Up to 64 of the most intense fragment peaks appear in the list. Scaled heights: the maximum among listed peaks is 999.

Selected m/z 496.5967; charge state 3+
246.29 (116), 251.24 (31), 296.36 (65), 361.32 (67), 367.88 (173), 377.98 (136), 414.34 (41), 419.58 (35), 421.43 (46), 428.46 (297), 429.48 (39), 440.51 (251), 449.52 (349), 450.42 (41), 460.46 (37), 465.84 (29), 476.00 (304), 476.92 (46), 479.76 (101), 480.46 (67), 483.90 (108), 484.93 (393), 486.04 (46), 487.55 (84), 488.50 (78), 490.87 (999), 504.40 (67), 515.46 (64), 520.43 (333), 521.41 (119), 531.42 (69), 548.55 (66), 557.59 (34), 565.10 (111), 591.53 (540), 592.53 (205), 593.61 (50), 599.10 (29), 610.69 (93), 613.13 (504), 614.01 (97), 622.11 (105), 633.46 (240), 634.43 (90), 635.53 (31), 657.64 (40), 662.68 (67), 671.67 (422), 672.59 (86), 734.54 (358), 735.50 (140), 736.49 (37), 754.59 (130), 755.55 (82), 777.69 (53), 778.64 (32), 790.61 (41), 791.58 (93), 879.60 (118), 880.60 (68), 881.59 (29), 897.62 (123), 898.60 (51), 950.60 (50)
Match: HLIGVAYTEEEVK (very high)
Elemental formula: C67H106N16O22; Precursor error: +1.0 ppm; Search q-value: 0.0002; Order taken from the database: H1-L2, I3-G4
Peak annotations:
246.29 116 y(2)
251.24 31 b(2)
296.36 65 b(6)²⁺
361.32 67 none
367.88 173 y(6)²⁺
377.98 136 b(7)²⁺
414.34 41 none
419.58 35 none
421.43 46 b(4)
428.46 297 b(8)²⁺
429.48 39 none
440.51 251 y(7)-H2O²⁺
449.52 349 y(7)²⁺
450.42 41 none
460.46 37 none
465.84 29 none
476.00 304 y(8)-H2O²⁺
476.92 46 none
479.76 101 none
480.46 67 none
483.90 108 b(9)-H2O²⁺
484.93 393 y(8)²⁺
486.04 46 none
487.55 84 none
488.50 78 none
490.87 999 prec-H2O³⁺
504.40 67 y(4)
515.46 64 none
520.43 333 b(5)
521.41 119 b(5) isotope
531.42 69 none
548.55 66 none
557.59 34 b(10)²⁺
565.10 111 none
591.53 540 b(6)
592.53 205 b(6) isotope
593.61 50 none
599.10 29 none
610.69 93 y(11)-H2O²⁺
613.13 504 b(11)-H2O²⁺
614.01 97 none
622.11 105 b(11)²⁺
633.46 240 y(5)
634.43 90 y(5) isotope
635.53 31 none
657.64 40 none
662.68 67 none
671.67 422 b(12)²⁺
672.59 86 none
734.54 358 y(6)
735.50 140 y(6) isotope
736.49 37 none
754.59 130 b(7)
755.55 82 b(7) isotope
777.69 53 none
778.64 32 none
790.61 41 none
791.58 93 none
879.60 118 none
880.60 68 none
881.59 29 none
897.62 123 y(7)
898.60 51 y(7) isotope
950.60 50 y(8)-H2O

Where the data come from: The sample comes from Selaginella moellendorffii. Recorded for this sample: run type: fraction series; material: green tissue; extract: native protein extract, size exclusion chromatography; fraction: SEC fraction 05. The enzyme used for digestion was trypsin. MS used: Orbitrap Fusion Lumos. Fragment m/z values are accurate only to about 0.5.